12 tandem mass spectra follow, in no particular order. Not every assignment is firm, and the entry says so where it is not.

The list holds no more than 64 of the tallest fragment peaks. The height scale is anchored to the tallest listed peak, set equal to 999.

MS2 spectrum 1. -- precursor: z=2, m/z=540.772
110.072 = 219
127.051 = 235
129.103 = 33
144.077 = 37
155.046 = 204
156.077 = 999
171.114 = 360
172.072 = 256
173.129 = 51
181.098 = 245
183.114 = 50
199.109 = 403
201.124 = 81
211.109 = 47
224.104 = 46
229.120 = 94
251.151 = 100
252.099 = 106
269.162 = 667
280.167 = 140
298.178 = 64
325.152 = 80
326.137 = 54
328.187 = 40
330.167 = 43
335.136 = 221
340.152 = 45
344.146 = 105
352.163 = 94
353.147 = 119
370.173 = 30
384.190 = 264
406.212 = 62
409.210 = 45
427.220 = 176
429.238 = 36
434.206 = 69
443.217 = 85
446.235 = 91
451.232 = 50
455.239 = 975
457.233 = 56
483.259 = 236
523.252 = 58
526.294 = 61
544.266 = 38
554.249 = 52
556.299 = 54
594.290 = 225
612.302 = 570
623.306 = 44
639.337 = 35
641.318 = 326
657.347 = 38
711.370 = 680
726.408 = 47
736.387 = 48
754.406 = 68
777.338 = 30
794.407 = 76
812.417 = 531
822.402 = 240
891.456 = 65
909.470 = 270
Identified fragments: 156.077 is y(1) +H; 269.162 is y(2) +L; 384.190 is y(3) +D; 483.259 is y(4) +V; 612.302 is y(5) +E; 711.370 is y(6) +V; 812.417 is y(7) +T; 909.470 is y(8) +P; 455.239 is y(8)++; 172.072 is b(2) +GN; 370.173 is b(4) +PT; 251.151 is y(2)-H2O; 594.290 is y(5)-H2O; 794.407 is y(7)-H2O; 891.456 is y(8)-H2O; 446.235 is y(8)-H2O++; 155.046 is b(2)-NH3; 252.099 is b(3)-NH3; 352.163 is b(4)-H2O; 353.147 is b(4)-NH3; 451.232 is b(5)-H2O; 144.077 is a(2); 171.114 is int PT-CO; 173.129 is int TV-CO; 181.098 is int PT-H2O; 183.114 is int TV-H2O; 199.109 is int PT; 201.124 is int TV; 211.109 is int VE-H2O; 229.120 is int VE; 280.167 is int PTV-H2O; 298.178 is int PTV; 326.137 is int EVD-H2O; 328.187 is int VEV; 330.167 is int TVE; 344.146 is int EVD; 427.220 is int PTVE; 429.238 is int TVEV; 443.217 is int VEVD; 457.233 is int EVDL; 641.318 is int PTVEVD; 110.072 is immonium H
Leading candidate: GNPTVEVDLH
Est. probability: 99%
Modified residues: none
Backbone bonds with an ion: 8 of 9
Precursor neutral mass: 1079.529 Da

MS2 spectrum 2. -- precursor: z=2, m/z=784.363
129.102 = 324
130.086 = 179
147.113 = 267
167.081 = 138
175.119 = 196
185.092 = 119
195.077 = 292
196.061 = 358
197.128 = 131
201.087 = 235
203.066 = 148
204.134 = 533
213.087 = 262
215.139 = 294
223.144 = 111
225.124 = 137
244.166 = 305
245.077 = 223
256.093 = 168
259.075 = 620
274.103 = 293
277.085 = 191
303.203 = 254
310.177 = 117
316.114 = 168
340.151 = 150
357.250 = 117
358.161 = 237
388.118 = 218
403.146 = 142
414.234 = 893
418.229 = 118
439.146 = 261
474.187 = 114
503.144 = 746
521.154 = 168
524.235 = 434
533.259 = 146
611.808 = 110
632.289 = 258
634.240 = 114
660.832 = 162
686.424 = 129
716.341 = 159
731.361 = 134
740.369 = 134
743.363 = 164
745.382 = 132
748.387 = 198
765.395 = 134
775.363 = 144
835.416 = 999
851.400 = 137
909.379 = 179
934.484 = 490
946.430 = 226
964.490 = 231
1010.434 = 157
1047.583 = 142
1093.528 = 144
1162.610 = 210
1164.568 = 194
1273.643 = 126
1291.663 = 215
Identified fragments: 147.113 is y(1) +K; 204.134 is y(2) +G; 303.203 is y(3) +V; 418.229 is y(4) +D; 533.259 is y(5) +D; 748.387 is y(7) +SK; 835.416 is y(8) +S; 934.484 is y(9) +V; 277.085 is b(2) +EM(ox); 521.154 is b(4) +ED; 634.240 is b(5) +L; 129.102 is y(1)-H2O; 130.086 is y(1)-NH3; 731.361 is y(7)-NH3; 213.087 is b(2)-CH4SO; 259.075 is b(2)-H2O; 388.118 is b(3)-H2O; 503.144 is b(4)-H2O; 775.363 is precursor-H2O++; 245.077 is int ED; 340.151 is int EDL-H2O; 358.161 is int EDL
Leading candidate: EM(ox)EDLVSSKDDVGK
Est. probability: 99%
Modified residues: oxidation on M2
Backbone bonds with an ion: 10 of 13
Precursor neutral mass: 1566.711 Da

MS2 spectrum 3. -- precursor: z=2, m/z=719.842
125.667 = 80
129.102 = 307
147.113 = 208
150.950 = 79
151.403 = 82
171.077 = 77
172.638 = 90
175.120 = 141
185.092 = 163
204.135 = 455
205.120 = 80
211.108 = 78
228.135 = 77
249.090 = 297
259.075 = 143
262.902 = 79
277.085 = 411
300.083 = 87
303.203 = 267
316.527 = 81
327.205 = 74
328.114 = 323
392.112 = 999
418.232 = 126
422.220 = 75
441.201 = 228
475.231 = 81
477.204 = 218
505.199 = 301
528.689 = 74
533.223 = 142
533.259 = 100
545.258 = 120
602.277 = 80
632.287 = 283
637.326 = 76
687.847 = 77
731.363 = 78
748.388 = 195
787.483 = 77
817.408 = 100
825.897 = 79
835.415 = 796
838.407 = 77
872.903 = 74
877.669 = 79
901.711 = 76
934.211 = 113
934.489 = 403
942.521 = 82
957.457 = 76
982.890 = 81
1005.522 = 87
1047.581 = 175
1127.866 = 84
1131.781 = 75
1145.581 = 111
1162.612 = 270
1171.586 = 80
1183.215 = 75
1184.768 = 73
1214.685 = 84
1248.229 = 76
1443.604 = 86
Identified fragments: 147.113 is y(1) +K; 204.135 is y(2) +G; 303.203 is y(3) +V; 418.232 is y(4) +D; 533.259 is y(5) +D; 748.388 is y(7) +SK; 835.415 is y(8) +S; 934.489 is y(9) +V; 1047.581 is y(10) +L; 1162.612 is y(11) +D; 277.085 is b(2) +M(ox)E; 392.112 is b(3) +D; 505.199 is b(4) +L; 129.102 is y(1)-H2O; 731.363 is y(7)-NH3; 817.408 is y(8)-H2O; 1145.581 is y(11)-NH3; 637.326 is y(12)-H2O++; 259.075 is b(2)-H2O; 328.114 is b(3)-CH4SO; 441.201 is b(4)-CH4SO; 957.457 is b(9)-CH4SO; 249.090 is a(2); 477.204 is a(4); 687.847 is precursor-CH4SO++
Leading candidate: M(ox)EDLVSSKDDVGK
Est. probability: 99%
Modified residues: oxidation on M1
Backbone bonds with an ion: 10 of 12
Precursor neutral mass: 1437.669 Da

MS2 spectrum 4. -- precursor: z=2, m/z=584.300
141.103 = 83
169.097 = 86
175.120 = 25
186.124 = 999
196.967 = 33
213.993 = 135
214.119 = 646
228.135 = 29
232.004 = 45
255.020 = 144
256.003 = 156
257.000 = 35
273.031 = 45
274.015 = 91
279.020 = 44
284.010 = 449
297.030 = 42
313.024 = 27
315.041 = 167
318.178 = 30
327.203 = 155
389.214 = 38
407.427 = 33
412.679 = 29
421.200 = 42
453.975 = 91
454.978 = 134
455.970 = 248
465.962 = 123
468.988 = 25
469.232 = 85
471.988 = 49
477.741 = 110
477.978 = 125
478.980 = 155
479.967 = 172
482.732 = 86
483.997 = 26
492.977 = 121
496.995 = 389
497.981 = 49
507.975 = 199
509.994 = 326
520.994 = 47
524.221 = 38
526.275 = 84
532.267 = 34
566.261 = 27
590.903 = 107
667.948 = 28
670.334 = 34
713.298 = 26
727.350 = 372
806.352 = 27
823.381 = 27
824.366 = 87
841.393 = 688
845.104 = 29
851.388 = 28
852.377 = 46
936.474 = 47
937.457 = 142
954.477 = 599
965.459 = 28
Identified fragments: 318.178 is y(3) +GNK; 389.214 is y(4) +A; 526.275 is y(5) +H; 670.334 is y(7) +GS; 727.350 is y(8) +G; 841.393 is y(9) +N; 421.200 is y(9)++; 954.477 is y(10) +I; 477.741 is y(10)++; 214.119 is b(2) +NV; 327.203 is b(3) +I; 823.381 is y(9)-H2O; 824.366 is y(9)-NH3; 936.474 is y(10)-H2O; 937.457 is y(10)-NH3; 469.232 is y(10)-NH3++; 186.124 is a(2); 228.135 is int IN
Leading candidate: NVINGGSHAGNK
Est. probability: 99%
Modified residues: none
Backbone bonds with an ion: 7 of 11
Precursor neutral mass: 1166.585 Da

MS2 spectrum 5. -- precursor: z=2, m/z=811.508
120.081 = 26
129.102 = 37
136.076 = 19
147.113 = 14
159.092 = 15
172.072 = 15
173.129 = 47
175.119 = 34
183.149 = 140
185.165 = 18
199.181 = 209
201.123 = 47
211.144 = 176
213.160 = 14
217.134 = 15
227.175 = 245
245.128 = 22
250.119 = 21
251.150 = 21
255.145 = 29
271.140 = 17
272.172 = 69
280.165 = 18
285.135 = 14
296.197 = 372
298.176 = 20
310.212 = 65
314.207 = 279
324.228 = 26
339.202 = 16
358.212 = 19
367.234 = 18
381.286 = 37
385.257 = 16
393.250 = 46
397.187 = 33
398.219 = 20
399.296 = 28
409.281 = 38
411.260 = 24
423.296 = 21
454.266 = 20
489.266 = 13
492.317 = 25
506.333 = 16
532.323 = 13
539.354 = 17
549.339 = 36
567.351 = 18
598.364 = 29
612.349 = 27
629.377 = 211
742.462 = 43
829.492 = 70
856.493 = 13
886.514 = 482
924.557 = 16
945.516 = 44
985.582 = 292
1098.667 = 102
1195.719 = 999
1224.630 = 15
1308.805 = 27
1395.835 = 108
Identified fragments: 175.119 is y(1) +R; 272.172 is y(2) +P; 385.257 is y(3) +L; 532.323 is y(4) +F; 629.377 is y(5) +P; 742.462 is y(6) +L; 829.492 is y(7) +S; 886.514 is y(8) +G; 985.582 is y(9) +V; 1098.667 is y(10) +L; 1195.719 is y(11) +P; 598.364 is y(11)++; 1308.805 is y(12) +L; 1395.835 is y(13) +S; 227.175 is b(2) +LL; 314.207 is b(3) +S; 255.145 is y(2)-NH3; 612.349 is y(5)-NH3; 296.197 is b(3)-H2O; 409.281 is b(4)-H2O; 506.333 is b(5)-H2O; 199.181 is a(2); 173.129 is int LS-CO; 183.149 is int LP-CO; 185.165 is int LV-CO; 201.123 is int LS; 211.144 is int LP; 213.160 is int LV; 217.134 is int PF-CO; 245.128 is int PF; 280.165 is int SLP-H2O; 298.176 is int SLP; 310.212 is int PLV; 324.228 is int LPL; 358.212 is int LPF; 367.234 is int PLVG; 411.260 is int LSLP; 423.296 is int LPLV; 454.266 is int PLVGS; 567.351 is int PLVGSL; 120.081 is immonium F
Leading candidate: LLSLPLVGSLPFLPR
Est. probability: 99%
Modified residues: none
Backbone bonds with an ion: 13 of 14
Precursor neutral mass: 1621.001 Da

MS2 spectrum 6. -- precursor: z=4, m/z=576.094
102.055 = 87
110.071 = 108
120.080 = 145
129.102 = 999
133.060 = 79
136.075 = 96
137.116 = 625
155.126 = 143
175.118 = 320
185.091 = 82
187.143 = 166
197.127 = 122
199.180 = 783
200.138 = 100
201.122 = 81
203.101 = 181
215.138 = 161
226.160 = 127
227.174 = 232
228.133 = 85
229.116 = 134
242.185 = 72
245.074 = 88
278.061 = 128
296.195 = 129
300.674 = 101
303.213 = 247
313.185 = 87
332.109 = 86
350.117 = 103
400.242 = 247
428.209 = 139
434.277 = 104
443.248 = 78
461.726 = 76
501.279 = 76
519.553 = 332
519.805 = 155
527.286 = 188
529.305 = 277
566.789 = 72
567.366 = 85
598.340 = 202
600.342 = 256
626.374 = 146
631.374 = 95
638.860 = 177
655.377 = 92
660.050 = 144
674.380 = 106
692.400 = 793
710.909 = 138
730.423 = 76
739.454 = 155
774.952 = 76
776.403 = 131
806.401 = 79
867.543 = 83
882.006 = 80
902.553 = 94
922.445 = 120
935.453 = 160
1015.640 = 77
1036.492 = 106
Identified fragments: 175.118 is y(1) +R; 303.213 is y(2) +K; 529.305 is y(4) +PE; 600.342 is y(5) +A; 300.674 is y(5)++; 400.242 is y(7)++ +AK; 598.340 is y(11)++; 710.909 is y(13)++ +PK; 882.006 is y(16)++ +DVK; 660.050 is y(18)+++ +SK; 692.400 is y(19)+++ +P; 519.553 is y(19)++++; 227.174 is b(2) +IL; 199.180 is a(2); 313.185 is int PSK; 428.209 is int PSKD; 655.377 is int PSKDVK; 102.055 is immonium E; 519.805 is y(19)++++ 13C
Leading candidate: ILPSKDVKPKPIADAKAPEKR
Est. probability: 99%
Modified residues: none
Backbone bonds with an ion: 10 of 20
Precursor neutral mass: 2300.347 Da

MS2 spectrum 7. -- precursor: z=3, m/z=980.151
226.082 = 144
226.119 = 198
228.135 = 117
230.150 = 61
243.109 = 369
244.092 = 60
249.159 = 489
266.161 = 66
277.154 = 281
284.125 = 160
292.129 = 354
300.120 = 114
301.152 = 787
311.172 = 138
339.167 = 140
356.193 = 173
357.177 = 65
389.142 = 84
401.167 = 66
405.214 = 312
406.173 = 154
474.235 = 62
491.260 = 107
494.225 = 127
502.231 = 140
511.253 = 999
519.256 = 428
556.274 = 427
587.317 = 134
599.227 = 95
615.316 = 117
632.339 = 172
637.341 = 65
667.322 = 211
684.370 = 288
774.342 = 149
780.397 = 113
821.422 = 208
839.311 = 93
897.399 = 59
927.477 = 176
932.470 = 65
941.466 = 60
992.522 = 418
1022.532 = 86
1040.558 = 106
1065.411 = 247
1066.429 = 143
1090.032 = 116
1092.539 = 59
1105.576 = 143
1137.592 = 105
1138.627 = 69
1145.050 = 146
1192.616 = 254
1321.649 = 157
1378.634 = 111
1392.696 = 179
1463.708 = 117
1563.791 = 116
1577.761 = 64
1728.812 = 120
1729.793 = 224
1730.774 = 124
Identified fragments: 301.152 is y(3) +PQG; 556.274 is y(6) +PSA; 684.370 is y(7) +K; 821.422 is y(8) +H; 1105.576 is y(11) +GVQ; 1192.616 is y(12) +S; 1321.649 is y(13) +E; 1392.696 is y(14) +A; 1463.708 is y(15) +A; 1577.761 is y(16) +N; 277.154 is b(2) +IY; 405.214 is b(3) +Q; 519.256 is b(4) +N; 632.339 is b(5) +I; 284.125 is y(3)-NH3; 932.470 is y(9)-NH3; 1145.050 is y(23)-NH3++; 502.231 is b(4)-NH3; 615.316 is b(5)-NH3; 1728.812 is b(16)-NH3; 249.159 is a(2); 491.260 is a(4); 226.119 is int PQ; 228.135 is int NI; 243.109 is int QN; 244.092 is int QD; 266.161 is int HK; 292.129 is int YQ; 356.193 is int QNI; 357.177 is int IQD; 406.173 is int YQN
Leading candidate: IYQNIQDGSLDLNAAESGVQHKPSAPQG as its M+1 isotope
Est. probability: 90%
Modified residues: none
Backbone bonds with an ion: 14 of 27
Precursor neutral mass: 2937.431 Da (M+1 peak)

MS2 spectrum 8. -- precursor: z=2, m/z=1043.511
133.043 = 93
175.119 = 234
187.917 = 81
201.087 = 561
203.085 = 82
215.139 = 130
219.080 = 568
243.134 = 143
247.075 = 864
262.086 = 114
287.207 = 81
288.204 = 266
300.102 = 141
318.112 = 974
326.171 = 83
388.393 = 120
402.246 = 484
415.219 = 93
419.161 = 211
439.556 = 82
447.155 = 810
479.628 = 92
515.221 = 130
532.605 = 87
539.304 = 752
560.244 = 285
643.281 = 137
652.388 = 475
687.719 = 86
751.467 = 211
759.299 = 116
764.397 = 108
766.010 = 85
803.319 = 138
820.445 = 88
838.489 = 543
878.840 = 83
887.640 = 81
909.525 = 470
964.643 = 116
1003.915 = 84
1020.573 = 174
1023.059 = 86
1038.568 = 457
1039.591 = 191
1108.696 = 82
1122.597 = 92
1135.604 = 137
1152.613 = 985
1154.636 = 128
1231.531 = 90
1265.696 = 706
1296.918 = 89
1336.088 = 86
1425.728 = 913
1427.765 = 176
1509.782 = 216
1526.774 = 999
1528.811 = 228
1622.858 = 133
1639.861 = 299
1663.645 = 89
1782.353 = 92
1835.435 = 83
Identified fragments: 175.119 is y(1) +R; 288.204 is y(2) +L; 402.246 is y(3) +N; 539.304 is y(4) +H; 652.388 is y(5) +L; 838.489 is y(7) +SV; 909.525 is y(8) +A; 1038.568 is y(9) +E; 1152.613 is y(10) +N; 1265.696 is y(11) +L; 1425.728 is y(12) +C(cam); 1526.774 is y(13) +T; 1639.861 is y(14) +L; 247.075 is b(2) +DM; 318.112 is b(3) +A; 447.155 is b(4) +E; 560.244 is b(5) +L; 300.102 is b(3)-H2O; 643.281 is b(6)-H2O; 219.080 is a(2); 419.161 is a(4); 201.087 is int AE; 203.085 is int MA; 215.139 is int LT; 243.134 is int EL; 262.086 is int TC(cam); 415.219 is int AELT; 133.043 is immonium C(cam)
Leading candidate: DMAELTC(cam)LNEASVLHNLR
Est. probability: 99%
Modified residues: carbamidomethylation on C7
Backbone bonds with an ion: 15 of 17
Precursor neutral mass: 2085.007 Da

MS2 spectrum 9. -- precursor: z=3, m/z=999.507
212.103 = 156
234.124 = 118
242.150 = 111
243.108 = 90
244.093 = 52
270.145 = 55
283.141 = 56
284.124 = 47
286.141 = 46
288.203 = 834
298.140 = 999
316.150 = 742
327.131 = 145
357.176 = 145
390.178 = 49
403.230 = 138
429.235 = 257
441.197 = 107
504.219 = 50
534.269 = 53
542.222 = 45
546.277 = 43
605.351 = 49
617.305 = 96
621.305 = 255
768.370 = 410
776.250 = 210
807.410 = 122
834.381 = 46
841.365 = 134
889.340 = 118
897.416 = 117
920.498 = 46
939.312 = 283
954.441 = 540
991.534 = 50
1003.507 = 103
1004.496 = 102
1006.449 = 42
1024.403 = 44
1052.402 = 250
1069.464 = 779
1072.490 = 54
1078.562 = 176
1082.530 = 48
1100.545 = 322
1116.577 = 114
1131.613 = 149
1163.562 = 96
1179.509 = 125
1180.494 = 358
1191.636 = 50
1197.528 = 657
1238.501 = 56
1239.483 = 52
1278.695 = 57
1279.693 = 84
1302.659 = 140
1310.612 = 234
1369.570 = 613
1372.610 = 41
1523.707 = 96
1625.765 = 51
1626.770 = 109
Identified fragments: 288.203 is y(2) +LR; 403.230 is y(3) +D; 534.269 is y(4) +M; 621.305 is y(5) +S; 768.370 is y(6) +F; 897.416 is y(7) +E; 954.441 is y(8) +G; 1069.464 is y(9) +D; 1197.528 is y(10) +Q; 1310.612 is y(11) +L; 1625.765 is y(14) +DSL; 1179.509 is y(10)-H2O; 1180.494 is y(10)-NH3; 243.108 is int GGQ; 298.140 is int DSL-H2O; 316.150 is int DSL; 357.176 is int LQD; 429.235 is int DSLL; 1626.770 is y(14) 13C
Leading candidate: GLTLGGQKC(cam)SVIRDSLLQDGEFSMDLR as its M+1 isotope
Est. probability: 90%
Modified residues: carbamidomethylation on C9
Backbone bonds with an ion: 11 of 26
Precursor neutral mass: 2995.499 Da (M+1 peak)

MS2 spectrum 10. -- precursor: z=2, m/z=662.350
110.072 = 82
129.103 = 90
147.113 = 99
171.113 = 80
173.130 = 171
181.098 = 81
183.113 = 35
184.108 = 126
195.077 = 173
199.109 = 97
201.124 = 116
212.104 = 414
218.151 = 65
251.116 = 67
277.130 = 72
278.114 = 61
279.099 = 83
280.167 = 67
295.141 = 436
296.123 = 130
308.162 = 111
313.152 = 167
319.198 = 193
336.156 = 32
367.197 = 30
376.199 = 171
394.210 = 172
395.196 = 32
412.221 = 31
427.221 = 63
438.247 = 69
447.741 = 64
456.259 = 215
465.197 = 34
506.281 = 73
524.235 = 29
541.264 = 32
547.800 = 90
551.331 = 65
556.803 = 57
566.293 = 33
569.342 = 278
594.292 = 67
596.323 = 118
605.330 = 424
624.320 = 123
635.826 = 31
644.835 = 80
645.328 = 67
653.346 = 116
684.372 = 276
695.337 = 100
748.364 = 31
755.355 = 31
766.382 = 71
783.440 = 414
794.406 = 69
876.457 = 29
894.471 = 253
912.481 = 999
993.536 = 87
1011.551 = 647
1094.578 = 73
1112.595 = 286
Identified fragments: 147.113 is y(1) +K; 218.151 is y(2) +A; 319.198 is y(3) +T; 456.259 is y(4) +H; 569.342 is y(5) +L; 684.372 is y(6) +D; 783.440 is y(7) +V; 912.481 is y(8) +E; 1011.551 is y(9) +V; 506.281 is y(9)++; 1112.595 is y(10) +T; 556.803 is y(10)++; 605.330 is y(11)++ +P; 212.104 is b(2) +NP; 313.152 is b(3) +T; 412.221 is b(4) +V; 541.264 is b(5) +E; 755.355 is b(7) +VD; 129.103 is y(1)-H2O; 201.124 is y(2)-NH3; 438.247 is y(4)-H2O; 551.331 is y(5)-H2O; 894.471 is y(8)-H2O; 447.741 is y(8)-H2O++; 993.536 is y(9)-H2O; 1094.578 is y(10)-H2O; 547.800 is y(10)-H2O++; 596.323 is y(11)-H2O++; 195.077 is b(2)-NH3; 295.141 is b(3)-H2O; 296.123 is b(3)-NH3; 394.210 is b(4)-H2O; 395.196 is b(4)-NH3; 524.235 is b(5)-NH3; 184.108 is a(2); 653.346 is precursor-H2O++; 171.113 is int PT-CO; 181.098 is int PT-H2O; 199.109 is int PT; 427.221 is int PTVE; 110.072 is immonium H
Leading candidate: NPTVEVDLHTAK
Est. probability: 99%
Modified residues: none
Backbone bonds with an ion: 11 of 11
Precursor neutral mass: 1322.685 Da

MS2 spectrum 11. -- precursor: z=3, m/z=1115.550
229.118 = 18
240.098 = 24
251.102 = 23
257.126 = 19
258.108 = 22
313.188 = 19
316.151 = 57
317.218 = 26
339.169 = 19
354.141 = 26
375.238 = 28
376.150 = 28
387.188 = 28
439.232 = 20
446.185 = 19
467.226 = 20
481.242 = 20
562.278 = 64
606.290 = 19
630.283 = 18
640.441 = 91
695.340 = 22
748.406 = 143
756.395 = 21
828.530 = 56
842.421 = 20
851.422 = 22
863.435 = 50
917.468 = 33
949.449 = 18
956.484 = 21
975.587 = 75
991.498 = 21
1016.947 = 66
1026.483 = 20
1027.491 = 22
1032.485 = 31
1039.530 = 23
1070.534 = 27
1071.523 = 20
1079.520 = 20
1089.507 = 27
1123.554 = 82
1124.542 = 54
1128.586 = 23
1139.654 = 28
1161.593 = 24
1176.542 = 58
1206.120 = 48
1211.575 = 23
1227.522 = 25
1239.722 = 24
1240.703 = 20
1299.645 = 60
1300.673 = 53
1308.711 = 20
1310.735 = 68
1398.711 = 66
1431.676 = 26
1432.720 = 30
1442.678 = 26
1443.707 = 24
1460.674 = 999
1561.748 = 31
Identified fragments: 375.238 is y(3) +SIR; 748.406 is y(6) +MLE; 863.435 is y(7) +D; 1026.483 is y(8) +Y; 1123.554 is y(9) +P; 562.278 is y(9)++; 1460.674 is y(12) +SYS; 1442.678 is y(12)-H2O; 251.102 is int SY; 376.150 is int PYD; 1027.491 is y(8) 13C
Leading candidate: ERSVPHLQKVFDRYKSYSPYDMLESIR as its M+1 isotope
Est. probability: 40%
Could also be: ERSVPHLQ(deam)KVFDRYKSYSPYDMLESIR (confidence 15%)
A deamidated peptide is hard to tell from a heavier isotope of the unmodified one.
Precursor neutral mass: 3343.628 Da (M+1 peak)

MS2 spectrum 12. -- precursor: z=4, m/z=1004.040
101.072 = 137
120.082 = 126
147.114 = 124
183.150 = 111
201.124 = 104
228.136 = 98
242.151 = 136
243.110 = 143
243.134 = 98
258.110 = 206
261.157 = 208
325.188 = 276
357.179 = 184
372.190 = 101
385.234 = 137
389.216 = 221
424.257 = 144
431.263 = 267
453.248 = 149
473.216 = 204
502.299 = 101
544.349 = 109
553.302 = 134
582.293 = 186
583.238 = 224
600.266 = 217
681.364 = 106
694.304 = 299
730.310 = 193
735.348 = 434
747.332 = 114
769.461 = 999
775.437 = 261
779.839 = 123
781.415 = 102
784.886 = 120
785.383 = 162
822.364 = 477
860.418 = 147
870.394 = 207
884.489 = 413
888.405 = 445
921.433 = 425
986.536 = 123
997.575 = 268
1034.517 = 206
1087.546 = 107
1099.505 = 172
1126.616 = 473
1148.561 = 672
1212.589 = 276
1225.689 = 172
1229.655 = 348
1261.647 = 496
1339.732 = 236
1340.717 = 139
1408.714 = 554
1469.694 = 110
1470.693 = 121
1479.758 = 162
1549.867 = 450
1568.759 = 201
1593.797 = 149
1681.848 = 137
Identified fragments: 147.114 is y(1) +K; 431.263 is y(4) +GQV; 544.349 is y(5) +I; 769.461 is y(7) +PQ; 385.234 is y(7)++; 884.489 is y(8) +D; 997.575 is y(9) +I; 1126.616 is y(10) +E; 1225.689 is y(11) +V; 1339.732 is y(12) +N; 1549.867 is y(14) +PL; 775.437 is y(14)++; 473.216 is b(6); 888.405 is b(11); 1099.505 is b(14) +PGG; 1212.589 is b(15) +I; 1469.694 is b(17) +QE; 1568.759 is b(18) +V; 1681.848 is b(19) +I; 870.394 is b(11)-H2O; 228.136 is int GGI; 325.188 is int PLN; 357.179 is int QEV; 424.257 is int PLNV; 453.248 is int QPLN; 553.302 is int PLNVE; 582.293 is int PGGIQE; 101.072 is immonium Q; 120.082 is immonium F; 1470.693 is b(17) 13C
Leading candidate: GGPGGFGPGGFPGGIQEVIVNQSLLQPLNVEIDPQIGQVK
Est. probability: 90%
Modified residues: none
Backbone bonds with an ion: 17 of 39
Precursor neutral mass: 4012.131 Da

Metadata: The sample analysed here came from Homo sapiens. Fragmentation was carried out by HCD.